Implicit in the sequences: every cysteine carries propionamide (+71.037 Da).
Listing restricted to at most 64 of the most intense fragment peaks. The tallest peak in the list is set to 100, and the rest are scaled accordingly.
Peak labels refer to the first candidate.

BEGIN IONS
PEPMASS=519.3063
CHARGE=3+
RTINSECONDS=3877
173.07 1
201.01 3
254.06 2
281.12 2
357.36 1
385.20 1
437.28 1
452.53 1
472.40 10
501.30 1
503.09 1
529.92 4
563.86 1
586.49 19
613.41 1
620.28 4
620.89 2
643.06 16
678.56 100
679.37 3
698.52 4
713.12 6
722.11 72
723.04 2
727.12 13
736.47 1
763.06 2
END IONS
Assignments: b2 at 201.01, b3-H2O at 254.06, y8^2+ at 472.40, y9^2+ at 529.92, y10^2+ at 586.49, y11^2+ at 643.06, y12^2+ at 678.56, y13-H2O^2+ at 713.12, y13^2+ at 722.11
Top hit: ISALLDIGLRDLEK
Confidence: probable
Formula: C69H122N18O22
Precursor neutral mass: 1554.897 Da
Order taken from the database: I7-K14

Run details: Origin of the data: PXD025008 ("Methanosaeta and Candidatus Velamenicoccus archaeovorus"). Sample conditions: run type: fraction series; organism: Methanosaeta and Candidatus Velamenicoccus archaeovorus (enrichment culture); material: cells; medium: methanogenic medium with limonene as carbon source; extract: 10 000 S pellet (10kS cells); fraction: gel slice 02. Enzyme used for proteolysis: trypsin. Instrument: LTQ Orbitrap Velos (fragmentation by CID). Fragment m/z values are accurate only to about 0.5.